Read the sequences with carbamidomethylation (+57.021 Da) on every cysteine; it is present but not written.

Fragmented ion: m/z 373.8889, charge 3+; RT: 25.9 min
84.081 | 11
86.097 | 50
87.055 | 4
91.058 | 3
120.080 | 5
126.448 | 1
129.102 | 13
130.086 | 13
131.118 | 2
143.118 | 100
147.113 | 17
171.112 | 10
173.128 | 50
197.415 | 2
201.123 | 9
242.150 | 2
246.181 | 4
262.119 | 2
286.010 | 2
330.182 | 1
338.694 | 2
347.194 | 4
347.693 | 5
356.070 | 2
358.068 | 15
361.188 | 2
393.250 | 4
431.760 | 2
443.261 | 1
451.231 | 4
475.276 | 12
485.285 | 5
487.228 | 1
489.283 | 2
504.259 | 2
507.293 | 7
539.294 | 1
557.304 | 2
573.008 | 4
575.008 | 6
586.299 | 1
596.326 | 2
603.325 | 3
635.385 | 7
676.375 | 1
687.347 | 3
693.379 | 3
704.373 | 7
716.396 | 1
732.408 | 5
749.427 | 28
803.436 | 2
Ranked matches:
1. GISLNKNFVK (very high)
Mods: none
Molecular formula: C51H86N14O14
Calculated monoisotopic mass: 1118.6448 Da
Matched intensity: 81%
Cleavages seen: 8 of 9
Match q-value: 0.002
From protein: Glyceraldehyde-3-phosphate dehydrogenase (GPD, Q8WZN0)
Protein's organism: Sordaria macrospora
Specificity: one end was not made by the enzyme
Order not fixed by the main ion series: G1-I2
Peaks accounted for:
a2 143.118
L/I immonium 86.097
int. IS-CO 173.128
y6 749.427
y1 147.113
y1-NH3 130.086
y1-H2O 129.102
y8++ 475.276
K-NH3 immonium 84.081
b2 171.112
int. IS 201.123
y4 507.293
y5 635.385
y6-NH3 732.408
F immonium 120.080
N immonium 87.055
y3 393.250
y2 246.181
y7++ 431.760
int. NF 262.119
int. NKNF 504.259
y4-H2O 489.283
int. NFV 361.188
int. SLNK 443.261

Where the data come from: Organism(s): Sordaria macrospora. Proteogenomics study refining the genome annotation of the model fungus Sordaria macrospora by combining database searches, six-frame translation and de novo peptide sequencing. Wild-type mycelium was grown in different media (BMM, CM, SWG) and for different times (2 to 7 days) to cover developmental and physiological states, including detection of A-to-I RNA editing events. Conditions of this sample: strain: R19027 (wild type); genotype: wild type; genome: PRJNA391581; material: mycelium; time: 7 days; medium: BMM liquid medium; method: trypsin digestion, pH 8. Digest: trypsin.